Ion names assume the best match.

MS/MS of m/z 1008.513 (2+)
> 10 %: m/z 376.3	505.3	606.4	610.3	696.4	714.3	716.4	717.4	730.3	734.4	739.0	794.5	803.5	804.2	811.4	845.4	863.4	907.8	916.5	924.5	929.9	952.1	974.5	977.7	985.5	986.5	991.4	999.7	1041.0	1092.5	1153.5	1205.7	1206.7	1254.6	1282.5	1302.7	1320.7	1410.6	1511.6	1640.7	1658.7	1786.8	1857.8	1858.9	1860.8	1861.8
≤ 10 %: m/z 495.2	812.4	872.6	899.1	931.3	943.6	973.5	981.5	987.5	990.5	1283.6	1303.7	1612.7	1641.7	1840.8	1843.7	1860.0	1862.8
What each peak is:
376.3 y1 +K[+229.1629]
505.3 y2 +E
606.4 y3 +T
734.4 y4 +Q
863.4 y5 +E
991.4 y6 +Q
1092.5 y7 +T
1205.7 y8 +L
1320.7 y9 +D
739.0 y10^2+ +R
803.5 y11^2+ +E
916.5 y13^2+ +PE
952.1 y14^2+ +A
696.4 b6
811.4 b7 +D
924.5 b8 +L
1153.5 b10 +TQ
1282.5 b11 +E
1410.6 b12 +Q
1511.6 b13 +T
1640.7 b14 +E
716.4 y4-H2O
717.4 y4-NH3
845.4 y5-H2O
973.5 y6-H2O
974.5 y6-NH3
1302.7 y9-H2O
1254.6 a11
999.7 precursor-H2O^2+
812.4 b7 iso1
1206.7 y8 iso1
1283.6 b11 iso1
1641.7 b14 iso1
Sequences that fit:
  [+42.0106]-AAPEERDLTQEQTEK[+229.1629]	99%
Theoretical neutral mass: 2015.0010 Da | Intensity explained: 64% | Backbone bonds with an ion: 13 of 14 | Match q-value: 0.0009 | Protein match: FAS-associated factor 2 (FAF2, Q96CS3) | Location: 2-16 | Organism: Homo sapiens | Order not fixed by the main ion series: P3-E4

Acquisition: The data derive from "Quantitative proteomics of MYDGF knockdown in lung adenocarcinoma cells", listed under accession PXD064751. This sample is of Homo sapiens origin. The study examines which biological processes MYDGF regulates in lung cells, following its identification as a candidate regulator in EGFR wild-type lung adenocarcinoma. Cells from a normal lung fibroblast line, an EGFR wild-type and an EGFR-mutant adenocarcinoma line were treated with control or MYDGF siRNA and compared by TMT 6-plex proteomics. All six runs are strong cation exchange fractions of one pooled TMT mix. Digestion protease: trypsin. How were the spectra acquired? On Orbitrap Fusion Lumos, using CID. Fragments were measured at unit resolution, so match them within 0.5 m/z.